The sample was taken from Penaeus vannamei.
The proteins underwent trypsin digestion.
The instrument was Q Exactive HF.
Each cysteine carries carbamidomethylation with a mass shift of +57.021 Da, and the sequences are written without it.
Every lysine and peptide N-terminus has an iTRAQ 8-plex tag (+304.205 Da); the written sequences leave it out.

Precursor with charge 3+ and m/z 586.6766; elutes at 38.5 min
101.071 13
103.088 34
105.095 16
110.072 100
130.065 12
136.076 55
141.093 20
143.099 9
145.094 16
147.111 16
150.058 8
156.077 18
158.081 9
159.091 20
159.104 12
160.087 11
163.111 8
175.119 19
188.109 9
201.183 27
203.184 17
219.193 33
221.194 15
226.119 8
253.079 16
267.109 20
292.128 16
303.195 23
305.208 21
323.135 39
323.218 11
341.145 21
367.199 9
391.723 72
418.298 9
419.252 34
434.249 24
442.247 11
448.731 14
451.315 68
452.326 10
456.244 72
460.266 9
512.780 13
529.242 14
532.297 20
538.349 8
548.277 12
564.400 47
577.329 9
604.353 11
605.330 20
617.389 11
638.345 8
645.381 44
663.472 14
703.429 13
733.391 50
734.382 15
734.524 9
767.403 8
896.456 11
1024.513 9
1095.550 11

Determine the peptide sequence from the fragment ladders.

At charge 3+, a precursor m/z of 586.6766 gives a neutral mass of 1757.008 Da.

y series | from C-terminus | start H2O + H+ (19.018):
y1 451.315: +432.297 = K(+304.21)
y2 564.400: +113.085 = L/I
y3 663.472: +99.072 = V
Spacing between the final y ion and MH+: 1094.54 = a gap that this step does not resolve

b series | from N-terminus | start H+ (1.007):
b1 419.252: +418.245 = N with the terminal +304.21
b2 605.330: +186.078 = W
b3 733.391: +128.061 = Q
b4 896.456: +163.065 = Y
b5 1024.513: +128.057 = Q
b6 1095.550: +71.037 = A
Mass difference, last b ion to MH+ minus H2O: 644.45 = a gap that this step does not resolve

So the match is NWQYQAVIK, and its mass works out to 1757.009 Da. The mass differences alone cannot distinguish L from I.

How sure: 99%
Assigned peaks: 101.07 imm Q; 136.08 imm Y; 159.09 imm W; 419.25 b1; 451.32 y1; 564.40 y2; 605.33 b2; 663.47 y3; 733.39 b3; 896.46 b4; 1024.51 b5; 1095.55 b6